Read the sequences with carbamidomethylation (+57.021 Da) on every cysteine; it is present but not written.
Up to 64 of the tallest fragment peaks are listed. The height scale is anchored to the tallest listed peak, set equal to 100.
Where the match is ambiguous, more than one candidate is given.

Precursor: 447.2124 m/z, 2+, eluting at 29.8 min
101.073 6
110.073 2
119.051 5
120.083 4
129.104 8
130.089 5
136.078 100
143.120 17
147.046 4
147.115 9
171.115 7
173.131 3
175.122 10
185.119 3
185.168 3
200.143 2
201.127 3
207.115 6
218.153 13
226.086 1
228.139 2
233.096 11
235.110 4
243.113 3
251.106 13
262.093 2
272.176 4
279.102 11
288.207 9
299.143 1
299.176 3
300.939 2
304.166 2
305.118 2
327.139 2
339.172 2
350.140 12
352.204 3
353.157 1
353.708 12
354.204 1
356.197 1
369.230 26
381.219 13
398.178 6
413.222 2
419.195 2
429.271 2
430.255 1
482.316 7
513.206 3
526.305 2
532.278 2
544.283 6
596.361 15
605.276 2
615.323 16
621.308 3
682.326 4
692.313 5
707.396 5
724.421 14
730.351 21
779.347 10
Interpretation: YDAYYAK
Conf.: very strong, 99%
Modifications: none
Mass error: +15.2 ppm
Intensity explained: 53%
Bond coverage: 6 of 6
Precursor neutral mass: 892.410 Da
Stretches of unproven order: none
Ions assigned: y1-H2O 129.104 | y1-NH3 130.089 | imm. Y 136.078 | y1 147.115 | y2-H2O 200.143 | y2-NH3 201.127 | int. AY-CO 207.115 | y2 218.153 | int. AY 235.110 | a2 251.106 | b2 279.102 | int. YY-CO 299.143 | int. YY 327.139 | b3 350.140 | y3 381.219 | int. AYY 398.178 | b4 513.206 | y4 544.283 | y5 615.323 | y6 730.351
Likely also present: AVQNLPPR (2+), giving b2 171.115 | y1 175.122 | y2 272.176 | b3 299.176 | y3 369.230 | b4 413.222 | y4 482.316 | b5 526.305 | y5 596.361 | y6 724.421

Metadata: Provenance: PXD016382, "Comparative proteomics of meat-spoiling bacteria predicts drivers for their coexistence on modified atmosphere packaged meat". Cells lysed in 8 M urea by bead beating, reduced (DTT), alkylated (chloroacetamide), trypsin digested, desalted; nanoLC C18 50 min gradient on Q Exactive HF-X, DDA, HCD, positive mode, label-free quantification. Sample details: material: bacterial cells; medium: meat simulation medium; time: exponential growth phase. The digestion used trypsin. Fragmentation by HCD; spectra measured on Q Exactive HF-X.